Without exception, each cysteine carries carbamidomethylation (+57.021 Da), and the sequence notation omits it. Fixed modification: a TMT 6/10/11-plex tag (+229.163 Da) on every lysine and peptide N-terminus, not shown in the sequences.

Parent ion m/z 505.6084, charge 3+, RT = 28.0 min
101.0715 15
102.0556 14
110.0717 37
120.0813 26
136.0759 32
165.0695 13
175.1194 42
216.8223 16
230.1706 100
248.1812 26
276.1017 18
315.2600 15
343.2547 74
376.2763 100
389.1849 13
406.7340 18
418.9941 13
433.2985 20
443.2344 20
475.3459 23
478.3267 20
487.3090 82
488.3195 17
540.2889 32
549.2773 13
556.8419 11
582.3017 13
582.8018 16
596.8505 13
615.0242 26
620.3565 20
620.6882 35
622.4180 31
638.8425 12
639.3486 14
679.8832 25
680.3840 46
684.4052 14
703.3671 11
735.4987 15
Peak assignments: [(175.1194, "y1"), (443.2344, "y4"), (540.2889, "y5"), (343.2547, "b1"), (684.4052, "b4"), (406.7340, "b5²⁺"), (315.2600, "a1"), (389.1849, "int(QYP)"), (101.0715, "imm(Q)"), (110.0717, "imm(H)"), (120.0813, "imm(F)"), (136.0759, "imm(Y)"), (230.1706, "intact tag")]
First choice: LHGFQYPPGNR
How sure: 99%
Close rivals: none found
Modified residues: only the fixed ones; Calculated monoisotopic mass: 1513.7993 Da; Share of listed intensity explained: 40%; Bond coverage: 6 of 10; Protein match: RNA-binding protein 45 (Rbm45, Q8CFD1); Position in protein: 306-316; Organism: Rattus norvegicus; Residues the ladder does not order: H2-F4, P8-N10

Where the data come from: Organism of origin: Rattus norvegicus. Sample conditions: material: adenohypophysis; multiplexed conditions: negative control and GnRH (gonadorelin) treated. The protease used was trypsin. Fragmentation: HCD; instrument: Q Exactive HF.